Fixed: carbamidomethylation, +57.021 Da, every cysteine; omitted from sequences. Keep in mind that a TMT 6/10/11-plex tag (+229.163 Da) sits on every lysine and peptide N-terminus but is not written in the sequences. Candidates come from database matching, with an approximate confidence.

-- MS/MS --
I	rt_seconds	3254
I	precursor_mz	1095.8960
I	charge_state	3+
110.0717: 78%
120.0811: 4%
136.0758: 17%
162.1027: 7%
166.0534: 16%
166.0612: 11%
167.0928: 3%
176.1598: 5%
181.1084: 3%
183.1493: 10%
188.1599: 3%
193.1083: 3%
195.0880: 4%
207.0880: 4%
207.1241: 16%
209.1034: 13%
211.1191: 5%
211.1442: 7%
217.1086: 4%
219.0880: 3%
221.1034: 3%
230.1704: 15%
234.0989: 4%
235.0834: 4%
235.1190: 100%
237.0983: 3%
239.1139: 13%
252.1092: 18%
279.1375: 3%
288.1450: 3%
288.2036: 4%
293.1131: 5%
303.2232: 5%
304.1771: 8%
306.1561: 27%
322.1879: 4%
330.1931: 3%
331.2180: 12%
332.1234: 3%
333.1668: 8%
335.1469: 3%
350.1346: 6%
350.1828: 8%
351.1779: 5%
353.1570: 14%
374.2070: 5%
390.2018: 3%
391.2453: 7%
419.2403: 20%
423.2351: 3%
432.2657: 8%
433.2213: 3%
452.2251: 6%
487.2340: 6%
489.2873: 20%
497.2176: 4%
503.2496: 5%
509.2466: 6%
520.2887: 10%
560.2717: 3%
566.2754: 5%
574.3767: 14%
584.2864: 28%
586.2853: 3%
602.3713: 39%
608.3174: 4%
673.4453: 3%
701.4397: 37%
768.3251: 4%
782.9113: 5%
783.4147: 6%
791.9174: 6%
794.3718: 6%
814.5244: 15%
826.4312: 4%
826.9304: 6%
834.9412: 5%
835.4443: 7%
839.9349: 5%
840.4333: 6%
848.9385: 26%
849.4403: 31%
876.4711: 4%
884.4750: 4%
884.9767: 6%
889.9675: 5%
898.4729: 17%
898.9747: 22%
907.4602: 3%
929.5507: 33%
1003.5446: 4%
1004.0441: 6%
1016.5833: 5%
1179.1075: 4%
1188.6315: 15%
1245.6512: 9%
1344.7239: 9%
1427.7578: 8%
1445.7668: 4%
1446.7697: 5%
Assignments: imm. H (110.07), imm. Y (136.08), y1 (166.05), int HA-CO (181.11), int PI-CO (183.15), int PH-CO (207.12), int HA (209.10), int TH-CO (211.12), int PI (211.14), int TH-H2O (221.10), intact tag (230.17), int PH (235.12), int TH (239.11), int HN (252.11), y2 (279.14), int YE (293.11), a1 (303.22), int PHA (306.16), int HAI (322.19), b1 (331.22), int YEG-H2O (332.12), int THN-H2O (335.15), int YEG (350.13), int HNV (351.18), int THN (353.16), int PIY (374.21), int ALPH (419.24), y4-CH4SO (423.24), b2 (432.27), int VTHN (452.23), y4 (487.23), b3 (489.29), int PIYE (503.25), y5-CH4SO (520.29), int PIYEG (560.27), a4 (574.38), y5 (584.29), b4 (602.37), a5 (673.45), b5 (701.44), b14-H2O²⁺ (782.91), b14-H2O²⁺ M+1 (783.41), b14²⁺ (791.92), b6 (814.52), b15-H2O²⁺ (839.93), b15-NH3²⁺ (840.43), b15²⁺ (848.94), b15²⁺ M+1 (849.44), b16-NH3²⁺ (889.97), b16²⁺ (898.47), b16²⁺ M+1 (898.97), b7 (929.55), b18²⁺ (1003.54), b18²⁺ M+1 (1004.04), b8 (1016.58), b10 (1188.63), b11 (1245.65), b12 (1344.72), b13-H2O (1427.76), b13 (1445.77), b13 M+1 (1446.77)
Sequence: TTGIVLDSGDGVTHNVPIYEGYALPHAIM(ox)
Match probability: 0.95
Molecular formula: C144[13C]4H230N35[15N]O46S | Precursor mass error: +2.2 ppm | Cleavages seen: 20 of 28 | Peptide ends: one end was not made by the enzyme | Order not fixed by the main ion series: G9-D10, P17-I18, Y19-L24, H26-A27

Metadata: The sample was obtained from Mus musculus. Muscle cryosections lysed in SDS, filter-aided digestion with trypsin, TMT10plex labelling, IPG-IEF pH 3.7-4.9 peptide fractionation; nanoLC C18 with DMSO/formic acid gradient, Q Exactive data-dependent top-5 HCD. The sample: strain: C57BL/6 background; material: tibialis anterior muscle; health: mixed: healthy and Duchenne muscular dystrophy models; multiplexed genotypes: wild type, mdx, mdx52 (3 mice each); fraction: IEF fraction 47. The peptides result from digestion with trypsin. Instrument: Q Exactive (fragmentation by HCD).